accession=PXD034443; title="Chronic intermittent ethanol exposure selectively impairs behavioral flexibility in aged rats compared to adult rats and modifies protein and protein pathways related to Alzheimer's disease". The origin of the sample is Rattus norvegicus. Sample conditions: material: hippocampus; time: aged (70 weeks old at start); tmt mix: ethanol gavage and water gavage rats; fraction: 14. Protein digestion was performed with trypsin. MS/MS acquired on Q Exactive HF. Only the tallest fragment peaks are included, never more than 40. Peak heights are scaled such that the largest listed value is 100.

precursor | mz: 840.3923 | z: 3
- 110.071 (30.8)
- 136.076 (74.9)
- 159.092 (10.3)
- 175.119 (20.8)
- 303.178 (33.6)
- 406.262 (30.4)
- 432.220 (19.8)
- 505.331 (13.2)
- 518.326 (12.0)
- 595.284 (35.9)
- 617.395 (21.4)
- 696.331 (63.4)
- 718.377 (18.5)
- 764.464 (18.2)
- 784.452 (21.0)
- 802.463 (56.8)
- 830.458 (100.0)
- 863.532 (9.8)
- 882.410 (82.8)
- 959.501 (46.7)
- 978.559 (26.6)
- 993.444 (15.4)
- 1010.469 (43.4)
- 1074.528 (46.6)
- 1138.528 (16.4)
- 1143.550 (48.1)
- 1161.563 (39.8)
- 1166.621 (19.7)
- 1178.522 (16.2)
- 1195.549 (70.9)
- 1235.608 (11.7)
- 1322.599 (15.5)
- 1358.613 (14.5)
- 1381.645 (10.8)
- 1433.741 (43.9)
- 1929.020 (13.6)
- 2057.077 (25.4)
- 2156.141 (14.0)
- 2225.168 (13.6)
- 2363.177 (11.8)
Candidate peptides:
- [+304.2071]-TVN[-17.0265]DLEDSYGQQWTYEQR | 0.70
- another sequence or form | 0.30
Precursor neutral mass: 2518.155 Da
Fragment ions: [(136.076, "immonium Y"), (159.092, "immonium W"), (175.119, "y1"), (303.178, "y2"), (406.262, "b1"), (432.220, "y3"), (505.331, "b2"), (595.284, "y4"), (696.331, "y5"), (802.463, "a5"), (830.458, "b5"), (882.410, "y6"), (959.501, "b6"), (993.444, "y7-NH3"), (1010.469, "y7"), (1074.528, "b7"), (1138.528, "y8"), (1143.550, "b8-H2O"), (1161.563, "b8"), (1178.522, "y9-NH3"), (1195.549, "y9"), (1358.613, "y10"), (1381.645, "b10")]